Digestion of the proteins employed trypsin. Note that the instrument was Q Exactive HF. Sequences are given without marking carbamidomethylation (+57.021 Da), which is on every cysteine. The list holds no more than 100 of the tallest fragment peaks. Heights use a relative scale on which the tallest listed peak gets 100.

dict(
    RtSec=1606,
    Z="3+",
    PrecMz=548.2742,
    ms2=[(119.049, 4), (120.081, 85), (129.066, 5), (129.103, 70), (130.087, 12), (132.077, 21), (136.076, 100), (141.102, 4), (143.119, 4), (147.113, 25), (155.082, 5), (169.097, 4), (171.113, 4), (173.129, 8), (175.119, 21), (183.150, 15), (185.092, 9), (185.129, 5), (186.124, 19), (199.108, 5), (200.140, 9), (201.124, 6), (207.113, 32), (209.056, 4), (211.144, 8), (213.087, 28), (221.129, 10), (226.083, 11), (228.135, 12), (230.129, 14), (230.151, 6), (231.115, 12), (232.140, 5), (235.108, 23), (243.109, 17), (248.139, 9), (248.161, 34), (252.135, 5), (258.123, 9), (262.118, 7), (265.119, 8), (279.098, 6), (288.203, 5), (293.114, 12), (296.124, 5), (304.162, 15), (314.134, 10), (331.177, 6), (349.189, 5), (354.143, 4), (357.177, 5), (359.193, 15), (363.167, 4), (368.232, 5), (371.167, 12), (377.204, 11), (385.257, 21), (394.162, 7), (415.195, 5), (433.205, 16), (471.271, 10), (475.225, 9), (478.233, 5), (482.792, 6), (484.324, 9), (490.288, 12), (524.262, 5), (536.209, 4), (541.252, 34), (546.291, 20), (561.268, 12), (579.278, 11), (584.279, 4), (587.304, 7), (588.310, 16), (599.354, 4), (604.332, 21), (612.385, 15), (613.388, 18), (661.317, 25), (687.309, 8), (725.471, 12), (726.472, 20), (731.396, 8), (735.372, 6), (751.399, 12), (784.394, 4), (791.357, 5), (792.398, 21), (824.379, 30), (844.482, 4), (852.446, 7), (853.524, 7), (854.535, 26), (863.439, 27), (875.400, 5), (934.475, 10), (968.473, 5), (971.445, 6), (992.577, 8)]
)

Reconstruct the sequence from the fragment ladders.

The precursor, m/z 548.2742 with charge state 3+, has neutral mass 1641.801 Da.

For the y series, read from the C-terminus and start from water plus a proton (19.018):
y1 147.113: +128.095 = K
y2 248.161: +101.048 = T
y3 377.204: +129.043 = E
y4 490.288: +113.084 = L/I
y5 604.332: +114.044 = N
y6 751.399: +147.067 = F
y7 852.446: +101.047 = T
Delta (MH+ - last y): 790.36 = a stretch of undetermined residues

Series: b; read from: N-terminus; start: a proton (1.007):
b2 186.124: +185.117 = a gap (could be G + K, in either order)
b3 349.189: +163.065 = Y
b4 478.233: +129.044 = E
b5 579.278: +101.045 = T
b7 791.357: +212.079 = a gap (could be D + P, in either order)

Partial sequence: (185.117 Da)YET(212.079 Da)TFNLETK. Any L could be I.

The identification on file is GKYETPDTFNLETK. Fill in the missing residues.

185.117: GK, 185.116 by calculation
212.079: PD, 212.080 by calculation
Total: 1641.789 Da calculated, 1641.801 Da from the precursor.

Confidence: firm, 99%
What each peak is:
ion	m/z
immonium Y	136.076
immonium F	120.081
y1-H2O	129.103
y2	248.161
y1	147.113
y5	604.332
b2	186.124
y3-H2O	359.193
y4	490.288
y6	751.399
y1-NH3	130.087
b5-H2O	561.268
b5	579.278
y3	377.204
int. TPD	314.134
int. YET	394.162
y7	852.446
y5-NH3	587.304
y2-H2O	230.151
b3-H2O	331.177
b3	349.189
int. NLE	357.177
int. TPD-H2O	296.124
b7	791.357
b4	478.233
y13-H2O 2+	784.394
int. TFN	363.167
b2-NH3	169.097
Further peaks fit a co-eluting peptide: NQQIQVPLR (2+), giving y1 175.119, b2 243.109, y2 288.203, b3 371.167, y3 385.257, y4 484.324, y5 612.385, y6 725.471, y7 853.524